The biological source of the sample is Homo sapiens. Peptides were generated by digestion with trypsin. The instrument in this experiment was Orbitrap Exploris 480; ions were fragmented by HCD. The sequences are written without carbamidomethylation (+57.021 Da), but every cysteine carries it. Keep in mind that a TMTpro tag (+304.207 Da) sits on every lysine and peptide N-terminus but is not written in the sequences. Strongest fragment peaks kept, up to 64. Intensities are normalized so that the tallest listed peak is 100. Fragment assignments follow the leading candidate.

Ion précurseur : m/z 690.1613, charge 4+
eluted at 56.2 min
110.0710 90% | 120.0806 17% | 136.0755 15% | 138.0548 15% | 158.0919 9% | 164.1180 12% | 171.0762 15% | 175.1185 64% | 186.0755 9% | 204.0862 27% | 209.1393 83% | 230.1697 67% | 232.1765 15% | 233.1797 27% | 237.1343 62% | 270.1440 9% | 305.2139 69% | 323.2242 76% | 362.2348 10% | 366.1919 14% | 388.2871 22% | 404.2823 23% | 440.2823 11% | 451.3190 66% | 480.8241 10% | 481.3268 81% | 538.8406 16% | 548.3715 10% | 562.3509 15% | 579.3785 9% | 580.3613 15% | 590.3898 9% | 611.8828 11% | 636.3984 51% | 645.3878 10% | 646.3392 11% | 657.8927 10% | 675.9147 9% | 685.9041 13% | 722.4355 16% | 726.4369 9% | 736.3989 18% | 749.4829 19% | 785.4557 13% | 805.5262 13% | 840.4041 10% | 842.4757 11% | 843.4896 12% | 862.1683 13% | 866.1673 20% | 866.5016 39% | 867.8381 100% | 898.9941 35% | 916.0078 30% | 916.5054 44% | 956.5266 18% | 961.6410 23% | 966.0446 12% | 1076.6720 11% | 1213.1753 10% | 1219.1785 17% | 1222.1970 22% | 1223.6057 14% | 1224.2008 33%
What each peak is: 158.0919 -> y1-NH3 | 175.1185 -> y1 | 305.2139 -> intact tag | 404.2823 -> b1 | 481.3268 -> y5++ | 538.8406 -> y6++ | 562.3509 -> b5++ | 590.3898 -> y2-NH3 | 611.8828 -> b6++ | 675.9147 -> b7++ | 685.9041 -> p-NH3++++ | 726.4369 -> b8++ | 785.4557 -> y15+++ | 898.9941 -> b11++ | 961.6410 -> y5 | 1076.6720 -> y6
Best hit: VGKETVQTTEDQILKR
Posterior probability: 99%
Alternatives: n/a
Elemental formula: C102[13C]21H212N26[15N]6O37; Theoretical neutral mass: 2756.6218 Da; Bond coverage: 8 of 15; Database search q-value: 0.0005; Protein match: Vinculin (VCL, P18206); Position in protein: 57-72; Organism: Homo sapiens; Precursor neutral mass: 2756.616 Da; Stretches of unproven order: G2-T5, T9-E10, Q12-K15